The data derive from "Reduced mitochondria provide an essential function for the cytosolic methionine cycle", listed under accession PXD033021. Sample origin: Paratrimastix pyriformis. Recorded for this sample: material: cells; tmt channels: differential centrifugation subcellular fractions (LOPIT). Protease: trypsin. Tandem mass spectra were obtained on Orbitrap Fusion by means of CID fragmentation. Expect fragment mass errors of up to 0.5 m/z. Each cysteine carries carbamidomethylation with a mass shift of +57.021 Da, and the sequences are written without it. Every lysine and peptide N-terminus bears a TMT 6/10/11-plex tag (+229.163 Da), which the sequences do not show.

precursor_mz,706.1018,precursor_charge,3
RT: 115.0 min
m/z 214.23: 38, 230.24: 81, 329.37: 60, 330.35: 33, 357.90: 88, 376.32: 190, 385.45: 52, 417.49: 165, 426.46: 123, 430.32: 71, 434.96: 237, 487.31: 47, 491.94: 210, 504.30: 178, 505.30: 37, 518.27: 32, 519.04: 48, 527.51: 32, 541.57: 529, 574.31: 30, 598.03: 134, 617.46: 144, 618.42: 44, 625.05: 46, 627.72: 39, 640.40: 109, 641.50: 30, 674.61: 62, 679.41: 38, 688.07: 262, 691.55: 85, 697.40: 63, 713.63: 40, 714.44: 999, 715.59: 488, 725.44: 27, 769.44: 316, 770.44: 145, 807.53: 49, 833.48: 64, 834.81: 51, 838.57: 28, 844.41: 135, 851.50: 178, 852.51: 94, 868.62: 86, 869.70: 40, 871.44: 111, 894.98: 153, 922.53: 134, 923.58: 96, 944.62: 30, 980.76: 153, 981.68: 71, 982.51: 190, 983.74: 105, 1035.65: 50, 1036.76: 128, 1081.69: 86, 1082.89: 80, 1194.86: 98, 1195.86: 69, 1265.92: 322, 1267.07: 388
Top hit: VTPIEVNVLAHPLQK
Est. probability: 0.99
Calculated monoisotopic mass: 2115.2822 Da
Intensity explained: 72%
Organism: Paratrimastix pyriformis
Stretches of unproven order: P3-I4
Interpreted peaks:
- y4^2, 357.90
- y1, 376.32
- y5^2, 426.46
- b2, 430.32
- b6^2, 434.96
- y2-NH3, 487.31
- b7^2, 491.94
- y2, 504.30
- y2 13C, 505.30
- y7^2, 518.27
- b8^2, 541.57
- b9^2, 598.03
- y3, 617.46
- y3 13C, 618.42
- b4, 640.40
- b4 13C, 641.50
- y10^2, 674.61
- y4-NH3, 697.40
- y4, 714.44
- y4 13C, 715.59
- b5, 769.44
- b5 13C, 770.44
- y5-H2O, 833.48
- y13^2, 844.41
- y5, 851.50
- y5 13C, 852.51
- b6, 868.62
- b6 13C, 869.70
- b14^2, 871.44
- y14^2, 894.98
- y6, 922.53
- y6 13C, 923.58
- b7, 982.51
- y7, 1035.65
- b8, 1081.69
- b10, 1265.92